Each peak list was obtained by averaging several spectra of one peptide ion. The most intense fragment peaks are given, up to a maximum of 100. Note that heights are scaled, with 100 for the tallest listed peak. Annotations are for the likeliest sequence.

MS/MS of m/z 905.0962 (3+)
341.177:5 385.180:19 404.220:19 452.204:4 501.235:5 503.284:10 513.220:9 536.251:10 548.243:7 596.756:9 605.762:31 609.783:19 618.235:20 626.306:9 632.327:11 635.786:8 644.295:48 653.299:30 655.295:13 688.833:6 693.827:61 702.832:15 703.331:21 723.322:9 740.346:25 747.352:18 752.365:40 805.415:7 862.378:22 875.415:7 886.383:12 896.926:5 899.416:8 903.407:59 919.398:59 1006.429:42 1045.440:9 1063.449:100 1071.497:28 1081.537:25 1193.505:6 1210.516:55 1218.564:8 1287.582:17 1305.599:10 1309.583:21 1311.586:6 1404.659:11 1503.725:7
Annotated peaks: 404.220 -> y3 +TQR; 503.284 -> y4 +V; 632.327 -> y5 +E; 747.352 -> y6 +D; 862.378 -> y7 +D; 919.398 -> y8 +G; 1006.429 -> y9 +S; 1063.449 -> y10 +G; 1210.516 -> y11 +F; 605.762 -> y11 2+; 1309.583 -> y12 +V; 655.295 -> y12 2+; 341.177 -> b4; 513.220 -> b6 +GD; 626.306 -> b7 +L; 740.346 -> b8 +N; 903.407 -> b9 +Y; 1071.497 -> b11 +PA; 1218.564 -> b12 +F; 1305.599 -> b13 +S; 1404.659 -> b14 +V; 1503.725 -> b15 +V; 1045.440 -> y10-H2O; 596.756 -> y11-H2O 2+; 723.322 -> b8-NH3; 886.383 -> b9-NH3; 1287.582 -> b13-H2O; 875.415 -> a9
Suggested sequence: PGSVGDLNYPAFSVVFGSGDDEVTQR
Confidence: 99%
Modifications: none
Elemental formula: C119H177N31O42
Calculated mass: 2712.2667 Da
Order taken from the database: P1-V4, G5-D6, P10-A11, T24-R26

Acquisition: Sampled organism(s): Zea mays. Frag. method: CID.